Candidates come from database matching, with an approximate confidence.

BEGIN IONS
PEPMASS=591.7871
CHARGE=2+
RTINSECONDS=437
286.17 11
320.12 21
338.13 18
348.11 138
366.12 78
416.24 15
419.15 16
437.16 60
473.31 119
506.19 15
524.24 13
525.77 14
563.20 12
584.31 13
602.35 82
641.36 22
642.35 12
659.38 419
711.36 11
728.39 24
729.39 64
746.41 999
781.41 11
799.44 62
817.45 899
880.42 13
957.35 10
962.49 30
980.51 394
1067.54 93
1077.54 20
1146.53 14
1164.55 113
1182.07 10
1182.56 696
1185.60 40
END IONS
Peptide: DSYASGEGLKR
P(correct): 99%
Other contenders: none
Chemical formula: C49H79N15O19 | Share of listed intensity explained: 93% | Backbone bonds with an ion: 7 of 10 | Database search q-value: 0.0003 | From protein: IQ motif and SEC7 domain-containing protein 1 (IQSEC1, Q6DN90) | Residues: 909-919 | Species: Homo sapiens | Observed mass: 1181.560 Da
Labelled peaks:
746.41: y_7+
817.45: y_8+
1182.56: prec+
659.38: y_6+
980.51: y_9+
348.11: b_3-H2O+
473.31: y_4+
1067.54: y_10+
602.35: y_5+
366.12: b_3+
729.39: y_7-NH3+
799.44: y_8-H2O+
437.16: b_4+
962.49: y_9-H2O+
728.39: y_7-H2O+
641.36: y_6-H2O+
338.13: a_3+
419.15: b_4-H2O+
506.19: b_5-H2O+
525.77: y_10-NH3++
642.35: y_6-NH3+
563.20: b_6-H2O+

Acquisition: The biological source of the sample is Homo sapiens. Sample details: material: pleural effusion cells; clinical group: epithelioid malignant pleural mesothelioma; extract: HLA class I peptides (W6/32 immunoprecipitation). Undigested sample; no protease applied. The peptides were measured on Bruker Daltonics timsTOF series.